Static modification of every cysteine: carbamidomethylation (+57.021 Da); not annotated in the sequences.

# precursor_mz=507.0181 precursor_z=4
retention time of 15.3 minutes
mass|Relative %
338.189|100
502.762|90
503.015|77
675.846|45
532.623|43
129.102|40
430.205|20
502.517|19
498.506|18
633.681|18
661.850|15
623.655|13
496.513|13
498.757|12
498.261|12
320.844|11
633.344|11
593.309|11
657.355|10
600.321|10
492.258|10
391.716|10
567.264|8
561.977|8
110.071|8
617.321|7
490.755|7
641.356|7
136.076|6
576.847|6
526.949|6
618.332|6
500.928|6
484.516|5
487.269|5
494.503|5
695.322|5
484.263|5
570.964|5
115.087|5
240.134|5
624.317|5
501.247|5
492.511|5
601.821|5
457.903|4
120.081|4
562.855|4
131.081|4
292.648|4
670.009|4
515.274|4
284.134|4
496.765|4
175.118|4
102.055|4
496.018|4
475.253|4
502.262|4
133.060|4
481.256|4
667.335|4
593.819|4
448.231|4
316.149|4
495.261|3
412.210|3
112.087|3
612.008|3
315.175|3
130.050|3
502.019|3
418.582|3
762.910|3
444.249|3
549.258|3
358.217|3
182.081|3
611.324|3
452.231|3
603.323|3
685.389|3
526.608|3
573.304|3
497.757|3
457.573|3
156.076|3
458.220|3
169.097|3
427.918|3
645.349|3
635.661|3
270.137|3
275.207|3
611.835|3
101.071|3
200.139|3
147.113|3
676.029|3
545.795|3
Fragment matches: [(175.118, "y1 +R"), (448.231, "y3 +IC"), (338.189, "y5++ +AR"), (320.844, "y7+++ +RE"), (601.821, "y9++ +LE"), (444.249, "y10+++ +K"), (532.623, "y12+++ +HQ"), (570.964, "y13+++ +D"), (315.175, "b3 +SAR"), (430.205, "b4 +D"), (567.264, "b5 +H"), (284.134, "b5++"), (695.322, "b6 +Q"), (412.210, "b7++ +K"), (611.324, "b10++ +LER"), (675.846, "b11++ +E"), (526.608, "b13+++ +AR"), (593.309, "y9-NH3++"), (657.355, "y10-NH3++"), (549.258, "b5-H2O"), (667.335, "b11-NH3++"), (131.081, "a2"), (502.517, "parent-H2O++++"), (502.762, "parent-NH3++++"), (101.071, "imm(Q)"), (102.055, "imm(E)"), (110.071, "imm(H)"), (112.087, "imm(R-NH3)"), (503.015, "parent-NH3++++ isotope")]
Interpretation: SARDHQKLEREARICR
Confidence: 0.99
Modified residues: only the fixed ones
Molecular formula: C81H141N33O26S
Theoretical neutral mass: 2024.0446 Da
Error: -0.7 ppm
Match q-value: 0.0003
Specificity: one end was not made by the enzyme
Order not fixed by the main ion series: S1-R3, L8-E9, A12-R13, I14-C15

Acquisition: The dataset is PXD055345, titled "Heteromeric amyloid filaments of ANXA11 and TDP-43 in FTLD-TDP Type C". Sampled organism(s): Homo sapiens. The protease here was chymotrypsin. Instrument used: Q Exactive Plus. Fragmentation used: HCD.